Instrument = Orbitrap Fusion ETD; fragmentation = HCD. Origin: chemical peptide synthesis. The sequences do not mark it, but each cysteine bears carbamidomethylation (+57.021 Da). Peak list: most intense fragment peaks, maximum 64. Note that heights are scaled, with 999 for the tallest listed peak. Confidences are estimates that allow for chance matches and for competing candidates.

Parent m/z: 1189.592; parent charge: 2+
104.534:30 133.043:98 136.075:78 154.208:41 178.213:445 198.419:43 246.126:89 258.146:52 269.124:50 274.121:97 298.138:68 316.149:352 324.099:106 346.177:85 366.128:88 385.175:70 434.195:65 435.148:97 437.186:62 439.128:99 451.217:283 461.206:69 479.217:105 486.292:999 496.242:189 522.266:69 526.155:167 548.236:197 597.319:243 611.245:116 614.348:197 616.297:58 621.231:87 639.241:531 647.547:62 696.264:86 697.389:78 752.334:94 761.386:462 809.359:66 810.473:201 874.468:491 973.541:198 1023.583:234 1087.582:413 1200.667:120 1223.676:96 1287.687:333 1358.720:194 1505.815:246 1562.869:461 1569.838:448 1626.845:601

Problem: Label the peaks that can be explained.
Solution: 486.292 y4+; 614.348 y5+ +Q; 761.386 y6+ +M[Oxidation]; 874.468 y7+ +I; 973.541 y8+ +V; 1087.582 y9+ +N; 1200.667 y10+ +I; 1287.687 y11+ +S; 1358.720 y12+ +A; 1569.838 y14+ +PN; 1626.845 y15+ +G; 316.149 b3+ +LSD; 479.217 b4+ +Y; 639.241 b5+ +C; 752.334 b6+ +I; 809.359 b7+ +G; 258.146 y2-H2O+; 597.319 y5-NH3+; 697.389 y6-CH4SO+; 810.473 y7-CH4SO+; 1023.583 y9-CH4SO+; 1505.815 y14-CH4SO+; 1562.869 y15-CH4SO+; 298.138 b3-H2O+; 461.206 b4-H2O+; 621.231 b5-H2O+; 451.217 a4+; 611.245 a5+; 246.126 int(CI-CO); 269.124 int(GPN); 274.121 int(CI); 324.099 int(YC); 366.128 int(SDY); 437.186 int(YCI); 439.128 int(DYC); 526.155 int(SDYC); 133.043 C(cam) immonium; 136.075 Y immonium

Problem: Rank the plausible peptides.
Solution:
  LSDYCIGPNASINVIM[Oxidation]QPLEK: 99%